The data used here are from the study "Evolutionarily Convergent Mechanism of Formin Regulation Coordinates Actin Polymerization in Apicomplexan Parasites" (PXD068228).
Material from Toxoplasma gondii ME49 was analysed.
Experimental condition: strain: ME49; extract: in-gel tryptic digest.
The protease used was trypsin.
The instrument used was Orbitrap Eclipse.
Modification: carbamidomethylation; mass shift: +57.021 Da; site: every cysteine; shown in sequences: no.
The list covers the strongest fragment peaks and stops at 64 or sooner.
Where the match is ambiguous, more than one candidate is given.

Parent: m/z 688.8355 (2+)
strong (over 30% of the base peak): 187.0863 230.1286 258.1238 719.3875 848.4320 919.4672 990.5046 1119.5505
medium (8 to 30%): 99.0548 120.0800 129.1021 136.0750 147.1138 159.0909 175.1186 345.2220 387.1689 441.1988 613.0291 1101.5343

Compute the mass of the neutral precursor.
Computed: 1375.656 Da. Method: (m/z − 1.00728) × 2.

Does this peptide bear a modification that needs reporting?
Nope.

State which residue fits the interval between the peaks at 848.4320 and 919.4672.
The difference is 71.0352, which corresponds to alanine (A), residue mass 71.0371.

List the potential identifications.
AWEAAETCLGLR [almost certain]

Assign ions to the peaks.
{"imm(W)": 159.09, "y(1)": 175.12, "a(2)": 230.13, "b(2)": 258.12, "y(3)": 345.22, "b(3)": 387.17, "y(6)": 719.39, "y(7)": 848.43, "y(8)": 919.47, "y(9)": 990.50, "y(10)-H2O": 1101.53, "y(10)": 1119.55}

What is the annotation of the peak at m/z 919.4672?
That's y(8) at m/z 919.4672, in other words the last 8 residues (AETCLGLR), charge 1+.

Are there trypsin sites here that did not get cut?
None were missed.